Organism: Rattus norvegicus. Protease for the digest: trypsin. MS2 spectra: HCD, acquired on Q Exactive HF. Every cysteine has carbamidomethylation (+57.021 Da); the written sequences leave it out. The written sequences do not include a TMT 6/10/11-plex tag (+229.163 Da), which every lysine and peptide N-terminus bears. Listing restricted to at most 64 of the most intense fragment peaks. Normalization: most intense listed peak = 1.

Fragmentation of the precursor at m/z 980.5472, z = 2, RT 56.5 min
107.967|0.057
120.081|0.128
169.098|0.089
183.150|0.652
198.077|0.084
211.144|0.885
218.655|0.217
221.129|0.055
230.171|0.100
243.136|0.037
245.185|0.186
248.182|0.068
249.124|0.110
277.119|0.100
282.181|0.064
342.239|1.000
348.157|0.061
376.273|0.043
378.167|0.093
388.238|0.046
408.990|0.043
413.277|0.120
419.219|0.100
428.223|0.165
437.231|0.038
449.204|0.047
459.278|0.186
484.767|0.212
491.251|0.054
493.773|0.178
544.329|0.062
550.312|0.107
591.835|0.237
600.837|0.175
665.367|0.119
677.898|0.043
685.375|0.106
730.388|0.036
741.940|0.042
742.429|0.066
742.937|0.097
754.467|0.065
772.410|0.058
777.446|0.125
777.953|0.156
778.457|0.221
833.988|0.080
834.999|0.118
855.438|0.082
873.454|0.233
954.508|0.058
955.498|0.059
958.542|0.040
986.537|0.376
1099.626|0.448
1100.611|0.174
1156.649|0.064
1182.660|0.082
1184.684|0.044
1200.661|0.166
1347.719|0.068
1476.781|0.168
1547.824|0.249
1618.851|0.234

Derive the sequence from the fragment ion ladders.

From precursor m/z 980.5472 and charge 2+, the neutral mass comes to 1959.080 Da.

y fragments, read from the C-terminus, starting with one water and one proton (19.018):
y2 245.185: +226.167 = a gap consistent with L/I + L/I
y3 342.239: +97.054 = P
y4 413.277: +71.038 = A
Mass difference, last y ion to MH+: 1546.81 = a stretch that the mass alone does not identify

b series, read from the N-terminus, starting from a proton (1.007):
b2 388.238: +387.231 = possibly A + S, or G + T, after taking off the terminal +229.16 (order not shown)
b3 459.278: +71.040 = A
b5 685.375: +226.097 = possibly E + P (order not shown)
b6 772.410: +87.035 = S
b7 873.454: +101.044 = T
b8 986.537: +113.083 = L/I
b9 1099.626: +113.089 = L/I
b10 1200.661: +101.035 = T
b11 1347.719: +147.058 = F
b12 1476.781: +129.062 = E
b13 1547.824: +71.043 = A
b14 1618.851: +71.027 = A
From the end of the b ladder to the whole peptide (MH+, less water): 323.23 = a stretch that the mass alone does not identify

Partial sequence: (387.231 Da)A(226.097 Da)STLLTFEAAP(226.167 Da). Each L may be isoleucine.

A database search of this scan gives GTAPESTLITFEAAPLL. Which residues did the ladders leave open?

387.231 Da is [TMT6plex]-GT, whose residues add up to 387.232.
226.097 Da is PE, whose residues add up to 226.095.
226.167 Da is LL, whose residues add up to 226.168.
Whole peptide: calculated 1959.077 Da, measured 1959.080.

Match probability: 0.99
Annotation: {"y2": 245.185, "y3": 342.239, "y4": 413.277, "b2": 388.238, "b3": 459.278, "b5": 685.375, "b6": 772.410, "b7": 873.454, "b8": 986.537, "b9": 1099.626, "b10": 1200.661, "b11": 1347.719, "b12": 1476.781, "b13": 1547.824, "b14": 1618.851, "b7-H2O": 855.438, "b10-H2O": 1182.660, "a8": 958.542, "internal-AP": 169.098, "internal-PL-CO": 183.150, "internal-PL": 211.144, "internal-TF-CO": 221.129, "internal-TF": 249.124, "internal-FE": 277.119, "internal-APL": 282.181, "internal-FEA": 348.157, "internal-TFE": 378.167, "internal-TFEA": 449.204, "internal-ITFE": 491.251, "immonium F": 120.081, "intact tag": 230.171}